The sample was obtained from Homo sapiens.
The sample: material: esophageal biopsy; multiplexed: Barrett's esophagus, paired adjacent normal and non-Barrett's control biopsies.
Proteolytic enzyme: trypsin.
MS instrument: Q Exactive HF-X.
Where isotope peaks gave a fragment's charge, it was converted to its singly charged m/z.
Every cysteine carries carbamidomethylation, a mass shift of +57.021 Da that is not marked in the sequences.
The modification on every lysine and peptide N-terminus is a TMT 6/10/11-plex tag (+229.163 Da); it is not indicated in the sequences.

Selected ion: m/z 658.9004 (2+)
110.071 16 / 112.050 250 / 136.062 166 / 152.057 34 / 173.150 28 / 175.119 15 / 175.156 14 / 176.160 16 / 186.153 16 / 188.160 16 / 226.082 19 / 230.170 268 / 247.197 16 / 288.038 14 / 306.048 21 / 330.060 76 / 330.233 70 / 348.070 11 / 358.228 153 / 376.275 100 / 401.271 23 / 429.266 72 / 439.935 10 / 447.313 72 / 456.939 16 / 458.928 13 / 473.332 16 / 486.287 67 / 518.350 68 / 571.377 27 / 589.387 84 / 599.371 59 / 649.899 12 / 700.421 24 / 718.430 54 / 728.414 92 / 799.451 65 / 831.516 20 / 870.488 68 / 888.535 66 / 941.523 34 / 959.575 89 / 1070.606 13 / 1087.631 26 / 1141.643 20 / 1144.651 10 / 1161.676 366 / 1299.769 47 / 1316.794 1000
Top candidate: QAGLEAAAK (prob. 99%)
Modifications: only the fixed ones; Elemental formula: C52[13C]8H103N13[15N]2O17; Backbone bonds with an ion: 8 of 8; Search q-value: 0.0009
Marked peaks:
- y1, 376.275
- y2, 447.313
- y3, 518.350
- y4, 589.387
- y5, 718.430
- y6, 831.516
- y7, 888.535
- y8, 959.575
- b1, 358.228
- b2, 429.266
- b3, 486.287
- b4, 599.371
- b5, 728.414
- b6, 799.451
- b7, 870.488
- b8, 941.523
- y4-H2O, 571.377
- y5-H2O, 700.421
- a1, 330.233
- a2, 401.271
- prec-H2O 2+, 649.899
- prec, 1316.794
- whole tag, 230.170